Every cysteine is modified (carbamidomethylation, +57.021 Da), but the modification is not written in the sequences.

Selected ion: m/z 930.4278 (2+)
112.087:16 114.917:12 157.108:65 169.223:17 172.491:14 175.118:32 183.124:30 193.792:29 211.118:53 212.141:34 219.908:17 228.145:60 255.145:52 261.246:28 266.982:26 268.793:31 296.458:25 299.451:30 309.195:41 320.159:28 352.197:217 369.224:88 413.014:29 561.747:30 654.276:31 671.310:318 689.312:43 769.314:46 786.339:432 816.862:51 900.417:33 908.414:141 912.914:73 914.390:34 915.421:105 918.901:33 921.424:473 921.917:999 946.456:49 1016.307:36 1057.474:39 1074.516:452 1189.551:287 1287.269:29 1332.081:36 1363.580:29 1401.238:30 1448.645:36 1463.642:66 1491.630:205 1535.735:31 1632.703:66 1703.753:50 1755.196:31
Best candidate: RAPSSGDDQSSSSTQPPR 0.99
PTMs: none | Mass error: +0.3 ppm | Precursor neutral mass: 1858.841 Da
Fragment assignments:
112.087 16 immonium R-NH3
114.917 12 unknown
157.108 65 y1-H2O
169.223 17 unknown
172.491 14 unknown
175.118 32 y1
183.124 30 unknown
193.792 29 unknown
211.118 53 b2-NH3
212.141 34 unknown
219.908 17 unknown
228.145 60 b2
255.145 52 y2-NH3
261.246 28 unknown
266.982 26 unknown
268.793 31 unknown
296.458 25 unknown
299.451 30 unknown
309.195 41 unknown
320.159 28 unknown
352.197 217 y3-NH3
369.224 88 y3
413.014 29 unknown
561.747 30 unknown
654.276 31 b7-NH3
671.310 318 b7
689.312 43 unknown
769.314 46 b8-NH3
786.339 432 b8
816.862 51 y16++
900.417 33 unknown
908.414 141 unknown
912.914 73 unknown
914.390 34 b9
915.421 105 unknown
918.901 33 unknown
921.424 473 prec-H2O++
921.917 999 prec-NH3++
946.456 49 y9
1016.307 36 unknown
1057.474 39 unknown
1074.516 452 y10
1189.551 287 y11
1287.269 29 unknown
1332.081 36 unknown
1363.580 29 b14
1401.238 30 unknown
1448.645 36 unknown
1463.642 66 a15
1491.630 205 b15
1535.735 31 unknown
1632.703 66 y16
1703.753 50 y17
1755.196 31 unknown

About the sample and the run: Fragmentation: HCD. These are synthetic peptides, not a digest.